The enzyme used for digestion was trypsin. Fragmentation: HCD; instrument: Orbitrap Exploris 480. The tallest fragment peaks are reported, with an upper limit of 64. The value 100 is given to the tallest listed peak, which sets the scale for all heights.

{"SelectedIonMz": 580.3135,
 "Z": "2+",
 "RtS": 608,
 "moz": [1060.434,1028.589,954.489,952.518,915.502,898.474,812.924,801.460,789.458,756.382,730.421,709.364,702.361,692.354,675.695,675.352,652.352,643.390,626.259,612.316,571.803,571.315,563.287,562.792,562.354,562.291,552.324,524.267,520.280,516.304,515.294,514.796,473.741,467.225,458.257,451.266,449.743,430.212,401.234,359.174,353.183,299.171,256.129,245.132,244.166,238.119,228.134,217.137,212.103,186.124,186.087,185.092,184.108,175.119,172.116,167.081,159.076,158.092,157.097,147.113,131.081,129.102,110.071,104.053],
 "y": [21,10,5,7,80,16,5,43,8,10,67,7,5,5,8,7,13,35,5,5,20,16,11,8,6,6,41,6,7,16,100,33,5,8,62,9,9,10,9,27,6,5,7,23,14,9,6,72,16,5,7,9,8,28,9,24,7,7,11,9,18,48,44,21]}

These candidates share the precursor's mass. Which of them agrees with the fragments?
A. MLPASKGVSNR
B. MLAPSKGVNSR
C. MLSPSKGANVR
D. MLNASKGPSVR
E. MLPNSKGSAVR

D = MLNASKGPSVR. Matching the b and y ions to the spectrum gives 6 for A, 8 for B, 6 for C, 14 for D and 6 for E.

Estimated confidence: highly likely
Peak annotations: 515.294: y5; 915.502: y9; 217.137: a2; 730.421: y7; 458.257: y9 2+; 801.460: y8; 643.390: y6; 514.796: y10 2+; 175.119: y1; 359.174: b3; 167.081: internal-PS-H2O; 245.132: b2; 104.053: imm M; 571.803: parent-NH3 2+; 131.081: internal-AS-CO; 898.474: y9-NH3; 571.315: parent-H2O 2+; 157.097: internal-PS-CO; 1028.589: y10; 430.212: b4; 185.092: internal-PS; 449.743: y9-NH3 2+; 401.234: y8 2+; 159.076: internal-AS; 158.092: y1-NH3; 186.087: internal-NA; 228.134: internal-LN; 299.171: internal-LNA; 186.124: internal-KG; 702.361: b7